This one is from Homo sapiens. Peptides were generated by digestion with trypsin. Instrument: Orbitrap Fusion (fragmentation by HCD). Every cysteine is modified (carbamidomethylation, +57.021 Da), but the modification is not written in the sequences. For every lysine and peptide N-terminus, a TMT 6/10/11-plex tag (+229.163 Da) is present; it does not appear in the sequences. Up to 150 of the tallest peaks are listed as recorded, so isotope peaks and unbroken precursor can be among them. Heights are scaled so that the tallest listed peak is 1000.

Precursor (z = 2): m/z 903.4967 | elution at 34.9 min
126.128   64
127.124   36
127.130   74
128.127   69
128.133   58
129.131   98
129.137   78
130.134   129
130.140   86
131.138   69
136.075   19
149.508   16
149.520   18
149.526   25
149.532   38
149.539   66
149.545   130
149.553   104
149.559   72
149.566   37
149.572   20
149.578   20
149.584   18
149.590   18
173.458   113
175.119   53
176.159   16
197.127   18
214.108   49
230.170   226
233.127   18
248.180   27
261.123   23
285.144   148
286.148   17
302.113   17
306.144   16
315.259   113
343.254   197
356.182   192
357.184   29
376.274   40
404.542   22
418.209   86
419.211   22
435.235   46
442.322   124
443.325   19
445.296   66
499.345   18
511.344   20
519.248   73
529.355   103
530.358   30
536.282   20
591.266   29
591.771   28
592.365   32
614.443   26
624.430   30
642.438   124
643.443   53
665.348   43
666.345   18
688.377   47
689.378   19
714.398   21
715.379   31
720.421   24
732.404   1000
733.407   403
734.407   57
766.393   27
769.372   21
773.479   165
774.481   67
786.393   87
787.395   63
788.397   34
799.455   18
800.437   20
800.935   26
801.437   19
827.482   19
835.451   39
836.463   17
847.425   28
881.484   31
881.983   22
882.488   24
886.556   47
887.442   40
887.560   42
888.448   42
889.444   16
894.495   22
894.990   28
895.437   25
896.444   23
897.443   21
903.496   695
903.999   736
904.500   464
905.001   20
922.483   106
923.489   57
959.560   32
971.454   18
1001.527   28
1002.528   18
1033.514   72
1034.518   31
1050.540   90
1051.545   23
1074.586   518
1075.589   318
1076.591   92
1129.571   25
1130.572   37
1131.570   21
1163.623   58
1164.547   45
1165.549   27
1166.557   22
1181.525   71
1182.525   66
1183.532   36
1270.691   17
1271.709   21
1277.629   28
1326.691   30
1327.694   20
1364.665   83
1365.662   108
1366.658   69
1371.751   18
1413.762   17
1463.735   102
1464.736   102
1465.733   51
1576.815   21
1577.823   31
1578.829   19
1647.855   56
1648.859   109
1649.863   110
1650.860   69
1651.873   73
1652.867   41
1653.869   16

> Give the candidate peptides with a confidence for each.
#1 IVSLMWDPVTPYR | confident

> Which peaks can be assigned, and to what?
  175.119 y1+ +R
  435.235 y3+ +PY
  536.282 y4+ +T
  732.404 y6+ +PV
  847.425 y7+ +D
  1033.514 y8+ +W
  1164.547 y9+ +M
  1277.629 y10+ +L
  1364.665 y11+ +S
  1463.735 y12+ +V
  343.254 b1+ +I
  442.322 b2+ +V
  529.355 b3+ +S
  642.438 b4+ +L
  773.479 b5+ +M
  959.560 b6+ +W
  1074.586 b7+ +D
  1371.751 b10+ +PVT
  418.209 y3-NH3+
  714.398 y6-H2O+
  715.379 y6-NH3+
  511.344 b3-H2O+
  624.430 b4-H2O+
  315.259 a1+
  614.443 a4+
  894.495 parent-H2O++
  903.496 parent++
  197.127 int. PV
  233.127 int. PY-CO
  261.123 int. PY
  302.113 int. WD
  136.075 immonium Y
  230.170 whole tag
  126.128 reporter
  127.124 reporter
  127.130 reporter
  128.127 reporter
  128.133 reporter
  129.131 reporter
  129.137 reporter
  130.134 reporter
  130.140 reporter
  131.138 reporter
  419.211 y3-NH3+ 13C
  443.325 b2+ 13C
  530.358 b3+ 13C
  643.443 b4+ 13C
  733.407 y6+ 13C
  734.407 y6+ 13C2
  774.481 b5+ 13C
  894.990 parent-H2O++ 13C
  903.999 parent++ 13C
  904.500 parent++ 13C2
  905.001 parent++ 13C3
  1034.518 y8+ 13C
  1075.589 b7+ 13C
  1076.591 b7+ 13C2
  1165.549 y9+ 13C
  1166.557 y9+ 13C2
  1365.662 y11+ 13C
  1366.658 y11+ 13C2
  1464.736 y12+ 13C
  1465.733 y12+ 13C2

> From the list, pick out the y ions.
y1, y3, y4, y6, y7, y8, y9, y10, y11 and y12.

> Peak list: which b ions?
b1, b2, b3, b4, b5, b6, b7 and b10.

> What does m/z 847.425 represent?
Peak at m/z 847.425, assigned y7+: the last 7 residues (DPVTPYR), charge 1+.